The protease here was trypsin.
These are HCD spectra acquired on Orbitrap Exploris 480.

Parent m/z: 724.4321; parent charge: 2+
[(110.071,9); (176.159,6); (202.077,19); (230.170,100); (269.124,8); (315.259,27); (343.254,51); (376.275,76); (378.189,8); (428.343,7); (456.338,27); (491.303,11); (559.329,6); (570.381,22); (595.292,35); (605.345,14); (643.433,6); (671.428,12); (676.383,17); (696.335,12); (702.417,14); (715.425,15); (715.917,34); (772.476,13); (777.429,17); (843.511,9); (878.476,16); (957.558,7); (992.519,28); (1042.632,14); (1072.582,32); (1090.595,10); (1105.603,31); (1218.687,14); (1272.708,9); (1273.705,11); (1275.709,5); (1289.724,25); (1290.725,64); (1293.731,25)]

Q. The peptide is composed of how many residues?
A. 9 amino acid residues.

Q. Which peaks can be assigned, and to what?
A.
| m/z | ion |
|---|---|
| 230.170 | intact tag |
| 315.259 | a1 |
| 343.254 | b1 |
| 376.275 | y1 |
| 428.343 | a2 |
| 456.338 | b2 |
| 491.303 | y2 |
| 570.381 | b3 |
| 605.345 | y3 |
| 643.433 | a4 |
| 671.428 | b4 |
| 676.383 | y4 |
| 715.425 | p-18^2+ |
| 715.917 | p-17^2+ |
| 772.476 | b5 |
| 777.429 | y5 |
| 843.511 | b6 |
| 878.476 | y6 |
| 957.558 | b7 |
| 992.519 | y7 |
| 1072.582 | b8 |
| 1105.603 | y8 |

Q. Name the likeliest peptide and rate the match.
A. [+229.1629]-LLNTTANDK[+229.1629], 99%

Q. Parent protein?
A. 1,4-alpha-glucan branching protein (EU348_04245, A0A411DJ89, Chryseobacterium indologenes), residues 375 to 383; number of other genes with the same peptide: 4.